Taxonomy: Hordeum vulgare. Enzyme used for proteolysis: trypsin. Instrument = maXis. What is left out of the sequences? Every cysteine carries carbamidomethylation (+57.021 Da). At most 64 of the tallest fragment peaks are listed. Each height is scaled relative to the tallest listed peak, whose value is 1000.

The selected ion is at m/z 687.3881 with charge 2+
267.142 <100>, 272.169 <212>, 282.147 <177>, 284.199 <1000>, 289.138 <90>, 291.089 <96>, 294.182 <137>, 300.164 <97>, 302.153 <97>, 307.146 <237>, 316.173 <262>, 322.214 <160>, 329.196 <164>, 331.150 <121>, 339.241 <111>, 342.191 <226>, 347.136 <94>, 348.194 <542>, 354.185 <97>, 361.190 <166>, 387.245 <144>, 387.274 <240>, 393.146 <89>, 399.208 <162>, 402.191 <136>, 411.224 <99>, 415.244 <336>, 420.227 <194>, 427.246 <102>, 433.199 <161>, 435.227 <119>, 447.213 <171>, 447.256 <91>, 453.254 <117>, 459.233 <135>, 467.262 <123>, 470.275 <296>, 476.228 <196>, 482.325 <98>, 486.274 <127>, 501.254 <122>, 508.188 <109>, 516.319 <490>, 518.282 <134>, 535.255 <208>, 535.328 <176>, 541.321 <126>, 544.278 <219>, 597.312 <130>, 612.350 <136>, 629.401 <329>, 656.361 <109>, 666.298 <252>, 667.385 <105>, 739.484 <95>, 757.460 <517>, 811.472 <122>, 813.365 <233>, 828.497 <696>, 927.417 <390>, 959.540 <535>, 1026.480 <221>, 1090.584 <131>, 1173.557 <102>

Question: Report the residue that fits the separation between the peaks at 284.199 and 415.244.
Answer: The gap equals 131.045 and corresponds to methionine (M), which has a residue mass of 131.040.

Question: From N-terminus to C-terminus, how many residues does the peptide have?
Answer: Residues: 12.

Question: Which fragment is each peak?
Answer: [(387.274, "y3 +VLR"), (516.319, "y4 +E"), (629.401, "y5 +I"), (757.460, "y6 +Q"), (828.497, "y7 +A"), (959.540, "y8 +M"), (1090.584, "y9 +M"), (284.199, "b3 +VAL"), (415.244, "b4 +M"), (811.472, "y7-NH3"), (387.245, "a4"), (316.173, "int(ALM)"), (447.213, "int(ALMM)")]

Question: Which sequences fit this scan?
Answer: VALMMAQIEVLR [0.99]

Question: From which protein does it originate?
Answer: Ketol-acid reductoisomerase (F2D434), residues 450 to 461 (shared; other genes: 1).

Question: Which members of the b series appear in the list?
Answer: b3 and b4.